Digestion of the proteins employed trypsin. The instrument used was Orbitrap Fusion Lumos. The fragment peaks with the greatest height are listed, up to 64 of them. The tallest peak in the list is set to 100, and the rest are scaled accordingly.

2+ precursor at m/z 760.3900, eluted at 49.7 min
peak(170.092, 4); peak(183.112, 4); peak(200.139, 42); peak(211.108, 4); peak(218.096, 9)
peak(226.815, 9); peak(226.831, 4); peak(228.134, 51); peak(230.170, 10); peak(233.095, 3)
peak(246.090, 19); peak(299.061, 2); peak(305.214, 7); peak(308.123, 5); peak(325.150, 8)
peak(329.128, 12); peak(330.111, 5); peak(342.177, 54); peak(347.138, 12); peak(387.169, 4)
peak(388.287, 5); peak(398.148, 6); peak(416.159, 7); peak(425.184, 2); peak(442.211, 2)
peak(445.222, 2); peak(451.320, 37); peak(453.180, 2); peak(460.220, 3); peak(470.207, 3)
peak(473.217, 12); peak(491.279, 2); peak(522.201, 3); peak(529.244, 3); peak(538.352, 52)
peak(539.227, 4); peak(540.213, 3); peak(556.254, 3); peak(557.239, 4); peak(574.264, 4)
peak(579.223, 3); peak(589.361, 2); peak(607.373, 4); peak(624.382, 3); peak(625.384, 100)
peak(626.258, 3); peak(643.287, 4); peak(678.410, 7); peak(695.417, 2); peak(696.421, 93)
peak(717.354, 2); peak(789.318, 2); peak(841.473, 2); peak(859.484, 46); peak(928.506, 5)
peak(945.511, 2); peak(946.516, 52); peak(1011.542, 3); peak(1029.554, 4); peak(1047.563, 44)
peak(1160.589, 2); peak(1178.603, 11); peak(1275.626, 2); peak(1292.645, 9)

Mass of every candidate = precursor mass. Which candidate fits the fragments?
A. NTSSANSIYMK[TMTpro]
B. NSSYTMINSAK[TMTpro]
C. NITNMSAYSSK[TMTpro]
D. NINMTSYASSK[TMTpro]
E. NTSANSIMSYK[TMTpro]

Best fit: D

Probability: 0.99
Explained peaks: y3+ (625.384) | y4+ (696.421) | b3+ (342.177) | y6+ (946.516) | y2+ (538.352) | b2+ (228.134) | y5+ (859.484) | y7+ (1047.563) | a2+ (200.139) | y1+ (451.320) | NM internal (246.090) | NMT-H2O internal (329.128) | NMT internal (347.138) | b4+ (473.217) | y8+ (1178.603) | y9+ (1292.645) | NM-CO internal (218.096) | b3-NH3+ (325.150) | y4-H2O+ (678.410) | intact tag (305.214) | y6-H2O+ (928.506) | b5+ (574.264) | y7-H2O+ (1029.554) | b5-NH3+ (557.239) | b2-NH3+ (211.108) | y3-H2O+ (607.373) | b6-H2O+ (643.287) | INMT internal (460.220) | b5-H2O+ (556.254) | MT internal (233.095) | y9-NH3+ (1275.626) | y8-H2O+ (1160.589) | y5-H2O+ (841.473) | a4+ (445.222)